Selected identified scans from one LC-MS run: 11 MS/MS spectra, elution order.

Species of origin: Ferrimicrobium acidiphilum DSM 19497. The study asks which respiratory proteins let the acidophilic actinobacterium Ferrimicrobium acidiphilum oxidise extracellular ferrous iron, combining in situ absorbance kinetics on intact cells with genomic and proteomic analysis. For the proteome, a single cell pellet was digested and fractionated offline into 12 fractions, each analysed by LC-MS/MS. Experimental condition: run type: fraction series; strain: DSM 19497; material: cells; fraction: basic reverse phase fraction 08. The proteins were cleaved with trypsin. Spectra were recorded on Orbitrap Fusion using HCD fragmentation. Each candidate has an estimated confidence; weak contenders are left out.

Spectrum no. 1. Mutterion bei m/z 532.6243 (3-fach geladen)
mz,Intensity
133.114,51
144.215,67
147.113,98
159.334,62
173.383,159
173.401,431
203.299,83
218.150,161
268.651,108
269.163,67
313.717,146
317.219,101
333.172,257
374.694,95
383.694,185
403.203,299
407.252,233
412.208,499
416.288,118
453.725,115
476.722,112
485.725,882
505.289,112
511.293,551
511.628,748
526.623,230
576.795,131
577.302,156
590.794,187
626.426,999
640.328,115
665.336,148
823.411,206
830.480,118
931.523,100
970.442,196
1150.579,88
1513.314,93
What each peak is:
ion	m/z
y1 +K	147.113
y2 +A	218.150
y3 +V	317.219
y4 +V	416.288
y6 +PI	626.426
y6++	313.717
y8 +GM(ox)	830.480
y9 +T	931.523
b3 +RLH	407.252
b4++ +E	268.651
b5 +E	665.336
b5++	333.172
b6++ +T	383.694
b7 +G	823.411
b7++	412.208
b8 +M(ox)	970.442
b8++	485.725
b10++ +PI	590.794
b11++ +V	640.328
b6-H2O++	374.694
b7-H2O++	403.203
b8-H2O++	476.722
precursor-CH4SO+++	511.293
precursor-H2O+++	526.623
precursor-CH4SO+++ 13C	511.628
Proposed peptide: RLHEETGM(ox)PIVVAK - 99%
Molecular formula: C69H118N20O21S; Backbone bonds with an ion: 10 of 13; Measured neutral mass: 1594.851 Da; Order not fixed by the main ion series: R1-H3, P9-I10

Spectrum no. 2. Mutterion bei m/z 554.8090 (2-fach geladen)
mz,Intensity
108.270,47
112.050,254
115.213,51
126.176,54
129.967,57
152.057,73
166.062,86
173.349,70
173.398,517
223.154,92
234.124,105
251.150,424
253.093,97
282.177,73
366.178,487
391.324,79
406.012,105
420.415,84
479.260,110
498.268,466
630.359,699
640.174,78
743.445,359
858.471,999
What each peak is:
ion	m/z
y6	630.359
y7 +I	743.445
y8 +D	858.471
y9++ +H	498.268
b2 +LH	251.150
b3 +D	366.178
b4 +I	479.260
a2	223.154
internal HD	253.093
Proposed peptide: LHDIPTTVGR - 90%
Molecular formula: C48H81N15O15; Backbone bonds with an ion: 4 of 9; Measured neutral mass: 1107.603 Da; Order not fixed by the main ion series: P5-R10

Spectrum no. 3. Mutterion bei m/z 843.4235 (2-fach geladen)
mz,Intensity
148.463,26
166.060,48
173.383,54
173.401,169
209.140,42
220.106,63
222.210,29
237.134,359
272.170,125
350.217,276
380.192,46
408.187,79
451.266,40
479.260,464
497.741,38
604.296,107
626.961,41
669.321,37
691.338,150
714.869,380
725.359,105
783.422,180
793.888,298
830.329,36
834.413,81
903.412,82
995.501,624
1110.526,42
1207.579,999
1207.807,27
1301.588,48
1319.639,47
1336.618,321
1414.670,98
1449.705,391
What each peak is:
ion	m/z
y2 +PR	272.170
y7	783.422
y9 +PD	995.501
y10 +D	1110.526
y11 +P	1207.579
y11++	604.296
y12 +E	1336.618
y13 +L	1449.705
y13++	725.359
y14++ +H	793.888
b2 +VH	237.134
b3 +L	350.217
b4 +E	479.260
b6 +PD	691.338
b8 +PD	903.412
b12	1301.588
b13 +I	1414.670
a2	209.140
a4	451.266
precursor-H2O++	834.413
internal HLE	380.192
Proposed peptide: VHLEPDPDGGFHIPR - 99%
Molecular formula: C76H112N22O22; Backbone bonds with an ion: 9 of 14; Measured neutral mass: 1684.832 Da; Order not fixed by the main ion series: P7-D8, G9-H12, P14-R15

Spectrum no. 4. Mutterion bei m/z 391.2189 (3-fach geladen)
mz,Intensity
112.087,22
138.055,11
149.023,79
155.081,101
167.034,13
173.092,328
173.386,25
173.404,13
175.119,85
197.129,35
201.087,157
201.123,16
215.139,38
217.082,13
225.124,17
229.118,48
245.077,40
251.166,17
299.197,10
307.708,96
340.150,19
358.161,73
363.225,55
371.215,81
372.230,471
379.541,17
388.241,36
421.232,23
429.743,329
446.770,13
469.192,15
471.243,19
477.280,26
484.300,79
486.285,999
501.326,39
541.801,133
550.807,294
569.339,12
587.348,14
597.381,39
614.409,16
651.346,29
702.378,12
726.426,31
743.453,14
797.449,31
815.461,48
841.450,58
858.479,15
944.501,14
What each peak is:
ion	m/z
y1 +R	175.119
y3 +GR	388.241
y4 +L	501.326
y4++	251.166
y5 +L	614.409
y5++	307.708
y6 +E	743.453
y6++	372.230
y7 +D	858.479
y7++	429.743
y8++ +L	486.285
y9++ +E	550.807
b2 +AE	201.087
y3-NH3	371.215
y4-NH3	484.300
y5-NH3	597.381
y5-NH3++	299.197
y6-NH3	726.426
y6-H2O++	363.225
y7-NH3	841.450
y7-NH3++	421.232
y8-H2O++	477.280
y9-H2O++	541.801
a2	173.092
internal LD-CO	201.123
internal DE-CO	217.082
internal LD	229.118
internal DE	245.077
internal ELD-H2O	340.150
internal ELD	358.161
internal LDEL	471.243
R-NH3 immonium	112.087
Proposed peptide: AELDELLGRR - 99%
Molecular formula: C49H86N16O17; Backbone bonds with an ion: 8 of 9; Measured neutral mass: 1170.635 Da; Order not fixed by the main ion series: G8-R9

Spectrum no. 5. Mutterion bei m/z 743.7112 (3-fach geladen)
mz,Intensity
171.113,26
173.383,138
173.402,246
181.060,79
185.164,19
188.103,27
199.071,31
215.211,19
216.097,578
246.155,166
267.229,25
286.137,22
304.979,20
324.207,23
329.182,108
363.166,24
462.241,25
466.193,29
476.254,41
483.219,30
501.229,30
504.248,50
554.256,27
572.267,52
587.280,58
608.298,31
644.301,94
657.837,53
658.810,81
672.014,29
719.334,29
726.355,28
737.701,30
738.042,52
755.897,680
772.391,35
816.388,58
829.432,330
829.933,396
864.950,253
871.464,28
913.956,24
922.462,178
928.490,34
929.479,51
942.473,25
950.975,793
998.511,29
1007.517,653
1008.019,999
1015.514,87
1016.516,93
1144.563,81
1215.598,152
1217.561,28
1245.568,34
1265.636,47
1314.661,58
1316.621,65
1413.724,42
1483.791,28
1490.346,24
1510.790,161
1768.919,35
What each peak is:
ion	m/z
y2 +AR	246.155
y5 +PED	587.280
y6 +G	644.301
y7 +K	772.391
y8 +V	871.464
y9 +G	928.490
y10 +S	1015.514
y11 +E	1144.563
y12 +A	1215.598
y12++	608.298
y13 +V	1314.661
y13++	657.837
y14 +V	1413.724
y15 +P	1510.790
y15++	755.897
y16++ +F	829.432
y17++ +A	864.950
y18++ +D	922.462
y19++ +G	950.975
y20++ +L	1007.517
y20+++	672.014
b2 +SQ	216.097
b3 +L	329.182
b5 +GD	501.229
b6 +A	572.267
b7 +F	719.334
b8 +P	816.388
y18-NH3++	913.956
y20-H2O++	998.511
b2-NH3	199.071
b5-H2O	483.219
b6-H2O	554.256
a2	188.103
precursor-H2O+++	737.701
precursor-NH3+++	738.042
internal LG	171.113
y16++ 13C	829.933
y20++ 13C	1008.019
y10 13C	1016.516
Proposed peptide: SQLGDAFPVVAESGVKGPEDAR - 99%
Molecular formula: C96H153N27O34; Backbone bonds with an ion: 17 of 21; Measured neutral mass: 2228.112 Da; Order not fixed by the main ion series: S1-Q2, P18-D20, A21-R22

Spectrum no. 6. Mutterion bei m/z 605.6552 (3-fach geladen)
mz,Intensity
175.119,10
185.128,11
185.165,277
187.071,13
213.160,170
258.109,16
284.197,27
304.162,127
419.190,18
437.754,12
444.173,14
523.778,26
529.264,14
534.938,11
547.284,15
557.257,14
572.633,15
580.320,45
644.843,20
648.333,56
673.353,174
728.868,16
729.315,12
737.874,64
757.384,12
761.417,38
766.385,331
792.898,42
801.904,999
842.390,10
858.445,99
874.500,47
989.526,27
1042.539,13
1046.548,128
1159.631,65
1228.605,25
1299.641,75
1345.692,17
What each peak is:
ion	m/z
y1 +R	175.119
y2 +E	304.162
y3 +D	419.190
y4 +K	547.284
y5 +T	648.333
y6 +L	761.417
y7 +L	874.500
y7++	437.754
y8 +D	989.526
y9 +G	1046.548
y9++	523.778
y10 +L	1159.631
y10++	580.320
y11++ +E	644.843
y12 +G	1345.692
y12++	673.353
y13++ +E	737.874
y14++ +G	766.385
y15++ +A	801.904
y15+++	534.938
y16++ +L	858.445
y16+++	572.633
b2 +VL	213.160
b3 +A	284.197
y13-H2O++	728.868
y14-H2O++	757.384
y15-H2O++	792.898
a2	185.165
internal LA	185.128
internal GE	187.071
internal AGE	258.109
Proposed peptide: VLAGEGELGDLLTKDER - 99%
Molecular formula: C77H131N21O29; Backbone bonds with an ion: 16 of 16; Measured neutral mass: 1813.944 Da; Order not fixed by the main ion series: none

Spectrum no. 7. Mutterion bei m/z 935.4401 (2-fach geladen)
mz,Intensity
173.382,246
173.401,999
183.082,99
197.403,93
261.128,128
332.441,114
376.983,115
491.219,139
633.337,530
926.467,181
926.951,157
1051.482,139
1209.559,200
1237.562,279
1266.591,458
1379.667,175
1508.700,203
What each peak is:
ion	m/z
y5	633.337
y10	1209.559
y11 +G	1266.591
y12 +I	1379.667
y13 +E	1508.700
b2 +M(ox)L	261.128
b4 +TE	491.219
b11	1237.562
Proposed peptide: M(ox)LTEIGSM(ox)ENVPDFVR - 90%
Molecular formula: C79H128N20O28S2; Backbone bonds with an ion: 6 of 15; Measured neutral mass: 1868.866 Da; Order not fixed by the main ion series: M1-L2, S7-V11, P12-R16

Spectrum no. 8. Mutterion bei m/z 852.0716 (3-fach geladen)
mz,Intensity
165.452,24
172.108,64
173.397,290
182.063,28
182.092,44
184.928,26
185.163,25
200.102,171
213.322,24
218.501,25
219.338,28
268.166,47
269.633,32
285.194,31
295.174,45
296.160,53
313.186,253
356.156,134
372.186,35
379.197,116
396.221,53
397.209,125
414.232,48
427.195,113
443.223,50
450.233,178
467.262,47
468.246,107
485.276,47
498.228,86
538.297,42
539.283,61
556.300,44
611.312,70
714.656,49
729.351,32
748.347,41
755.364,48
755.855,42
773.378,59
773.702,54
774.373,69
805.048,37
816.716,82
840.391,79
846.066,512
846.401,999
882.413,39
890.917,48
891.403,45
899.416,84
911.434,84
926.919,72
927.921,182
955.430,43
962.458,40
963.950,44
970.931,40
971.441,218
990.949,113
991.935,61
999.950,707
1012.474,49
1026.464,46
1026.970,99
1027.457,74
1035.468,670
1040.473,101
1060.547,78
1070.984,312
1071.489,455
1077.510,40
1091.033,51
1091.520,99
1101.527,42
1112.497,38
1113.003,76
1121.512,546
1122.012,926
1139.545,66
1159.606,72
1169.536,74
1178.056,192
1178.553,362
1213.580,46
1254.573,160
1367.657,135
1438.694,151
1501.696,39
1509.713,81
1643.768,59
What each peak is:
ion	m/z
y3 +HEA	356.156
y4 +A	427.195
y5 +A	498.228
y6 +L	611.312
y7 +Y	774.373
y8 +H	911.434
y9 +E	1040.473
y10 +V	1139.545
y11 +D	1254.573
y12 +L	1367.657
y13 +A	1438.694
y14 +A	1509.713
y14++	755.364
y16++ +C(cam)Q	899.416
y17++ +G	927.921
y18++ +S	971.441
y19++ +G	999.950
y20++ +A	1035.468
y21++ +A	1070.984
y22++ +T	1121.512
y23++ +I	1178.056
y24++ +A	1213.580
b2 +QA	200.102
b3 +I	313.186
b4 +T	414.232
b5 +A	485.276
b6 +A	556.300
b17	1643.768
b18++ +H	890.917
y19-H2O++	990.949
y20-H2O++	1026.464
y22-H2O++	1112.497
y22-NH3++	1113.003
b2-H2O	182.092
b3-H2O	295.174
b3-NH3	296.160
b4-H2O	396.221
b4-NH3	397.209
b5-H2O	467.262
b5-NH3	468.246
b6-H2O	538.297
b6-NH3	539.283
b11-H2O	1027.457
b13-H2O	1169.536
b18-NH3++	882.413
b22-H2O++	1091.033
b22-NH3++	1091.520
a2	172.108
a3	285.194
precursor-H2O+++	846.066
precursor-NH3+++	846.401
y20-H2O++ 13C	1026.970
y21++ 13C	1071.489
y22++ 13C	1122.012
y23++ 13C	1178.553
Proposed peptide: QAITAAGSGC(cam)QAALDVEHYLAAHEA - 99%
Molecular formula: C108H168N32O38S; Backbone bonds with an ion: 21 of 24; Measured neutral mass: 2553.193 Da; Order not fixed by the main ion series: C10-Q11, H23-A25

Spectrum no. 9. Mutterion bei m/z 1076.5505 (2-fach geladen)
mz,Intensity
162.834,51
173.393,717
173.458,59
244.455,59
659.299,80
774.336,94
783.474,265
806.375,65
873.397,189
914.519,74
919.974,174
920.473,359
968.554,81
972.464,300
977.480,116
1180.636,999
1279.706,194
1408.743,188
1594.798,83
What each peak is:
ion	m/z
y7	783.474
y9 +GQ	968.554
y11 +PD	1180.636
y12 +V	1279.706
y13 +E	1408.743
y15 +GE	1594.798
y17++ +PF	919.974
y18++ +D	977.480
b8	873.397
b9 +V	972.464
y17++ 13C	920.473
Proposed peptide: VVDPFGEEVPDGQPGELLVR - 90%
Molecular formula: C96H150N24O32; Backbone bonds with an ion: 8 of 19; Measured neutral mass: 2151.086 Da; Order not fixed by the main ion series: P4-F5, G6-E7, P10-D11, G12-Q13, P14-R20

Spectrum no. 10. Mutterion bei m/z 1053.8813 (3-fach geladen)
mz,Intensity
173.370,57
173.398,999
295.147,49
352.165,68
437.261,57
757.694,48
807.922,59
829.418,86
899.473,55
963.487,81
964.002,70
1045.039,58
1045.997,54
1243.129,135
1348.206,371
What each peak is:
ion	m/z
y14++	807.922
y17++ +PVD	963.487
y18++ +Y	1045.039
y21++ +PLW	1243.129
y23++ +PI	1348.206
b2 +FF	295.147
b3 +G	352.165
Proposed peptide: FFGIPIPLWYPVDQGGDIDYERPIVPR - 90%
Molecular formula: C152H219N35O39; Backbone bonds with an ion: 7 of 26; Measured neutral mass: 3158.622 Da; Order not fixed by the main ion series: P5-I6, P7-W9, P11-D13, Q14-R27

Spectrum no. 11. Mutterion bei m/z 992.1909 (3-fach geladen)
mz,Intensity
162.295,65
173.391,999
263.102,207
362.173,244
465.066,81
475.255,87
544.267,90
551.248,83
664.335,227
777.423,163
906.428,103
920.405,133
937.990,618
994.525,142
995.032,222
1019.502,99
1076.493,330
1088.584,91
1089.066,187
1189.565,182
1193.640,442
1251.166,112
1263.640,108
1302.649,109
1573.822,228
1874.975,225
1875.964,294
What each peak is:
ion	m/z
y8	906.428
y9 +I	1019.502
y15	1573.822
y18 +PGF	1874.975
y18++	937.990
y19++ +L	994.525
y21++ +ST	1088.584
y23++ +PL	1193.640
b2 +DF	263.102
b3 +V	362.173
b4 +L	475.255
y19++ 13C	995.032
y18 13C	1875.964
Proposed peptide: DFVLNPLSTLPGFPTLTAAIATYEHASK - 90%
Molecular formula: C138H212N32O41; Backbone bonds with an ion: 10 of 27; Measured neutral mass: 2973.551 Da; Order not fixed by the main ion series: D1-F2, P6-L7, S8-T9, P11-F13, P14-A19, A21-K28